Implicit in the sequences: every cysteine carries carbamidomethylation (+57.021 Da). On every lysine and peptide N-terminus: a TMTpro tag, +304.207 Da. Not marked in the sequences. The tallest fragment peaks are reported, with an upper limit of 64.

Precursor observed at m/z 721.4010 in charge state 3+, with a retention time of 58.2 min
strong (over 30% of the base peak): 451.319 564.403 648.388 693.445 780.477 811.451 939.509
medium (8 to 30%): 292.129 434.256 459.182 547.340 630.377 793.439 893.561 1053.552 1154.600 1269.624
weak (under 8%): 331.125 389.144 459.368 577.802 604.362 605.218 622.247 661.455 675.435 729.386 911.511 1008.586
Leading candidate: ELTYQNTDLSEIK (very strong, 99%)
Elemental formula: C83[13C]14H158N18[15N]4O32 | Precursor mass error: +2.2 ppm | Intensity explained: 97% | Bonds covered: 12 of 12 | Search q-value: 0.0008 | Protein: Leucine-rich repeat flightless-interacting protein 1 (LRRFIP1, Q32MZ4) | Position in protein: 594-606 | Species: Homo sapiens
Assignments:
m/z 292.129: int. YQ
m/z 331.125: int. NTD
m/z 434.256: b1
m/z 451.319: y1
m/z 459.182: int. QNTD
m/z 547.340: b2
m/z 564.403: y2
m/z 630.377: b3-H2O
m/z 648.388: b3
m/z 675.435: y3-H2O
m/z 693.445: y3
m/z 780.477: y4
m/z 793.439: b4-H2O
m/z 811.451: b4
m/z 893.561: y5
m/z 911.511: a5
m/z 939.509: b5
m/z 1008.586: y6
m/z 1053.552: b6
m/z 1154.600: b7
m/z 1269.624: b8

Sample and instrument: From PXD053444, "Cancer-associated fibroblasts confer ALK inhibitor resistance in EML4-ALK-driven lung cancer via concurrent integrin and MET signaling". Taxon: Homo sapiens. Sample details: run type: fraction series; extract: whole proteome (no phospho-enrichment); tmt channels: vehicle (DMSO) or ALK inhibitor (AL1), monoculture or coculture with fibroblasts, 4 replicates each; fraction: 11. Proteolytic enzyme: trypsin. The instrument was Q Exactive.